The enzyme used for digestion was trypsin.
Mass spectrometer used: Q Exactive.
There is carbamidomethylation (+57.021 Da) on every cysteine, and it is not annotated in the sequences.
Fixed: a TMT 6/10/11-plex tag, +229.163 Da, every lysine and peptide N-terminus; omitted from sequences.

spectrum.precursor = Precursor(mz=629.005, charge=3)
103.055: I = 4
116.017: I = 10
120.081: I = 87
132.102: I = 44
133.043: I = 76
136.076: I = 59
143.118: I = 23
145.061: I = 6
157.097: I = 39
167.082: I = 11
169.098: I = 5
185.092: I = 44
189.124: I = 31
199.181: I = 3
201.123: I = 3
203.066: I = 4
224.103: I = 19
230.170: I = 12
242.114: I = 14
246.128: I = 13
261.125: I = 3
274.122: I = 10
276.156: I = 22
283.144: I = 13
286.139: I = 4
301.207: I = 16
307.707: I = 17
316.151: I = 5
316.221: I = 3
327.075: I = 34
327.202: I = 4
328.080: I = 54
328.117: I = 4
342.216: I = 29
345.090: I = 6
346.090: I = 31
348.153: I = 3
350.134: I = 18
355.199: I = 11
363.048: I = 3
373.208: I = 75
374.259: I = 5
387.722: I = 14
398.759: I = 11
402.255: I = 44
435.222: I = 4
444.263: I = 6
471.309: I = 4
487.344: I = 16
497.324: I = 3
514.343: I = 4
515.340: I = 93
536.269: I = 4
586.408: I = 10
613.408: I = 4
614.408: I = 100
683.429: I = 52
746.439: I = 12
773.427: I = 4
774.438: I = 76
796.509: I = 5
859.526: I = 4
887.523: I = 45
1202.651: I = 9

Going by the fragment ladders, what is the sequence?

Converting the precursor at m/z 629.005 (3+) to neutral mass gives 1883.993 Da.

y series from the C-terminal end, starting value H2O + H+ (19.018):
y1 132.102: +113.084 = L/I
y2 189.124: +57.022 = G
y3 276.156: +87.032 = S
y4 373.208: +97.052 = P
y5 536.269: +163.061 = Y
From the last y ion to the intact peptide (MH+): 1348.73 = residues not identified by this step

With a proton (1.007) as the starting point, the b ladder from the N-terminus reads:
b1 301.207: +300.200 = A with the terminal +229.16
b2 402.255: +101.048 = T
b3 515.340: +113.085 = L/I
b4 614.408: +99.068 = V
b5 774.438: +160.030 = C(+57.02)
b6 887.523: +113.085 = L/I

Across the two ladders, b 887.523 to the complement of y 536.269: 462.22 = residues not identified by this step

These steps get as far as ATLVCL[462.22]YPSGL, leaving the gaps open. L = Leu or Ile.

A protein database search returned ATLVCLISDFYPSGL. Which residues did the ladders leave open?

ISDF weighs 462.211, for the gap of 462.22.
Peptide mass: 1883.991 Da (calculated).

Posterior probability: 99%
Fragment ions:
- 132.102: y1
- 189.124: y2
- 276.156: y3
- 373.208: y4
- 536.269: y5
- 301.207: b1
- 402.255: b2
- 515.340: b3
- 614.408: b4
- 774.438: b5
- 887.523: b6
- 355.199: y4-H2O
- 497.324: b3-H2O
- 374.259: a2
- 487.344: a3
- 746.439: a5
- 859.526: a6
- 145.061: internal-SG
- 157.097: internal-PS-CO
- 167.082: internal-PS-H2O
- 185.092: internal-PS
- 201.123: internal-IS
- 203.066: internal-SD
- 224.103: internal-PSG-H2O
- 242.114: internal-PSG
- 246.128: internal-CL-CO
- 261.125: internal-YP
- 274.122: internal-CL
- 316.151: internal-ISD
- 348.153: internal-YPS
- 350.134: internal-SDF
- 120.081: imm F
- 133.043: imm C(cam)
- 136.076: imm Y
- 230.170: tag ion